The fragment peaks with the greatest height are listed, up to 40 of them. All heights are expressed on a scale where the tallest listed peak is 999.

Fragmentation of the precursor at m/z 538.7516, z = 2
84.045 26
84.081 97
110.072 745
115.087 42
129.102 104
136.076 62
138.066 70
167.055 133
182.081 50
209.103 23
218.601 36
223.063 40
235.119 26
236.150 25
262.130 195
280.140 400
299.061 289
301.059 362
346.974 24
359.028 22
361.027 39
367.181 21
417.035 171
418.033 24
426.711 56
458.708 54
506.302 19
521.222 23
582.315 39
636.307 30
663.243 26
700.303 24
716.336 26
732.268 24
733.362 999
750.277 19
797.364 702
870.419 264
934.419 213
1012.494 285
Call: AAHPNM(ox)RTY, probability 98%
PTMs: oxidation on M6
Formula: C45H69N15O14S
Precursor mass error: +1.6 ppm
Bonds covered: 4 of 8
Protein match: Pleckstrin homology domain-containing family A member 5 (PLEKHA5, Q9HAU0)
Location: 238-246
Species: Homo sapiens
Precursor neutral mass: 1075.489 Da
Residues whose order the peaks leave open: N5-T8
Marked peaks: H immonium at 110.072, a2 at 115.087, Y immonium at 136.076, y1 at 182.081, int(AH) at 209.103, int(HP) at 235.119, b3-H2O at 262.130, b3 at 280.140, y7-H2O(2+) at 458.708, y5-CH4SO at 636.307, y5 at 700.303, y6-CH4SO at 733.362, y6 at 797.364, y7-CH4SO at 870.419, y7 at 934.419

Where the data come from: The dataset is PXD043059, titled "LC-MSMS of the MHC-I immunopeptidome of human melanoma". Species sampled: Homo sapiens. Sample conditions: extract: MHC class I immunoprecipitated peptides. The analysis was done without digesting the sample with a protease. MS/MS acquired on orbitrap.